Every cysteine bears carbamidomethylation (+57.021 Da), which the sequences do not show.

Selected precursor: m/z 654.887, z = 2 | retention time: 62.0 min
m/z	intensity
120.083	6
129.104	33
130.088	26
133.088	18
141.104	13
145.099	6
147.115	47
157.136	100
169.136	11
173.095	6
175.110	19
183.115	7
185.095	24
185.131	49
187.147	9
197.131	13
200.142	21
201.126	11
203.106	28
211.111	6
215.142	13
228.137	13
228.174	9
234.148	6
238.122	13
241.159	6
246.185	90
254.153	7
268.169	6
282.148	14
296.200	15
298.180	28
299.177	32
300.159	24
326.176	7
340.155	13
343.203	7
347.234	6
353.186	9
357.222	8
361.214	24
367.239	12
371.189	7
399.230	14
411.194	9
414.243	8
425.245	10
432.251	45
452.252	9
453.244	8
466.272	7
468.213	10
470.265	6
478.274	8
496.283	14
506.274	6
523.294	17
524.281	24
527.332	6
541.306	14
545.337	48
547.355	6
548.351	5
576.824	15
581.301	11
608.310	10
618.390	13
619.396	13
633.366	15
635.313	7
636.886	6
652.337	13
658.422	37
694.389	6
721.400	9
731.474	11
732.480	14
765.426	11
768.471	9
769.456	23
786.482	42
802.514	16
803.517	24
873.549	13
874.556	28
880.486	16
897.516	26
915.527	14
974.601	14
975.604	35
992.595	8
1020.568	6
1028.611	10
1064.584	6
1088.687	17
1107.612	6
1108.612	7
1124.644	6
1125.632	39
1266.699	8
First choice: ALNIE[-18.0106]QIIADVK [80%]
Observed mass: 1307.759 Da
Assignments: 147.115 -> y1, 246.185 -> y2, 361.214 -> y3, 432.251 -> y4, 545.337 -> y5, 658.422 -> y6, 786.482 -> y7, 897.516 -> y8, 1124.644 -> y10, 185.131 -> b2, 299.177 -> b3, 523.294 -> b5, 129.104 -> y1-H2O, 130.088 -> y1-NH3, 228.174 -> y2-H2O, 343.203 -> y3-H2O, 414.243 -> y4-H2O, 768.471 -> y7-H2O, 769.456 -> y7-NH3, 880.486 -> y8-NH3, 992.595 -> y9-H2O, 1107.612 -> y10-NH3, 282.148 -> b3-NH3, 157.136 -> a2, 200.142 -> int. LN-CO, 228.137 -> int. LN, 300.159 -> int. IAD, 353.186 -> int. IE[-18.0106]Q, 399.230 -> int. IADV, 466.272 -> int. IE[-18.0106]QI, 1108.612 -> y10-NH3 isotope

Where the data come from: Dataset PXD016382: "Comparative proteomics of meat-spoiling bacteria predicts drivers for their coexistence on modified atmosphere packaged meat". Sample conditions: material: bacterial cells; medium: meat simulation medium; time: exponential growth phase. Enzymatic digestion was performed using trypsin. How were the spectra acquired? On Q Exactive HF-X, using HCD.